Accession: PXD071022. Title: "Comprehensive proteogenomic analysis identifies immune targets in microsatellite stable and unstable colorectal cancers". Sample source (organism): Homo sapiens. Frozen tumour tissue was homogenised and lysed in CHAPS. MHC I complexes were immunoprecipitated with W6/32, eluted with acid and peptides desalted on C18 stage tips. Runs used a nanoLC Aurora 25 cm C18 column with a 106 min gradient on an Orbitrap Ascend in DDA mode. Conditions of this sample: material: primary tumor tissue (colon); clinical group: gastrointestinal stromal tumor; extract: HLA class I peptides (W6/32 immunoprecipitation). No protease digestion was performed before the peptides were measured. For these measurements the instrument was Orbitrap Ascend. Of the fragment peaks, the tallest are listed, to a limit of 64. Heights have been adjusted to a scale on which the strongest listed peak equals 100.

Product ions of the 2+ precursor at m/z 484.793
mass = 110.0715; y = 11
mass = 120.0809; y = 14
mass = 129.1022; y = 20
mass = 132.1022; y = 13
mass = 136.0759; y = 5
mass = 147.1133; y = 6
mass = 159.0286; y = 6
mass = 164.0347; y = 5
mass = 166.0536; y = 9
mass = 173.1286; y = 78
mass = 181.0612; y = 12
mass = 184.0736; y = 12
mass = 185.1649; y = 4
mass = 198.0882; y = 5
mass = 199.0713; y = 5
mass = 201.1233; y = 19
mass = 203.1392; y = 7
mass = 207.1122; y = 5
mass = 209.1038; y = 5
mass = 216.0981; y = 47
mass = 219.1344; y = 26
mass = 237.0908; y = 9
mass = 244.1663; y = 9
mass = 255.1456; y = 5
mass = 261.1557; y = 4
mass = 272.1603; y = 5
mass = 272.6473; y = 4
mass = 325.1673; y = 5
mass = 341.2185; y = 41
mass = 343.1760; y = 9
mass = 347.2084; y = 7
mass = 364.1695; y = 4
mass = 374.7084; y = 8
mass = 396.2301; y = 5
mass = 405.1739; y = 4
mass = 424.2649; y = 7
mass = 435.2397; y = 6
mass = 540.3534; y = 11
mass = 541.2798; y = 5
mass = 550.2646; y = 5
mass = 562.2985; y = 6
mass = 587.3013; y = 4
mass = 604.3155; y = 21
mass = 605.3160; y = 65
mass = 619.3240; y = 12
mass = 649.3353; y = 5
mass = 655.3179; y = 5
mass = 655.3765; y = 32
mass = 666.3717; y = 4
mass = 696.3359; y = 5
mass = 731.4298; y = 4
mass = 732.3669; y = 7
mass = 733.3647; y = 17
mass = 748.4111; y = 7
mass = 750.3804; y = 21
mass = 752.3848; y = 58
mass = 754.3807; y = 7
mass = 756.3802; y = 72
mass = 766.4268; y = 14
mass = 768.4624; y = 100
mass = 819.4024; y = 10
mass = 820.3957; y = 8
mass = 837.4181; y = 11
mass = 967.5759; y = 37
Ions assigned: 129.1022 (y1-H2O), 147.1133 (y1), 173.1286 (a2), 201.1233 (b2), 244.1663 (y2), 341.2185 (y3), 540.3534 (y5), 655.3765 (y6), 768.4624 (y7)
Sequences that fit:
1) SILDAKPPK, probability 99%
Formula: C44H77N11O13
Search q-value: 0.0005
Taxon: Homo sapiens
Observed mass: 967.571 Da
Order taken from the database: S1-I2, A5-K6
Apparently also in the isolation window: KAFSQSTSL/2 at m/z 484.76, with 132.1022 (y1), 219.1344 (y2), 347.2084 (b3), 562.2985 (b5), 649.3353 (b6), 750.3804 (b7)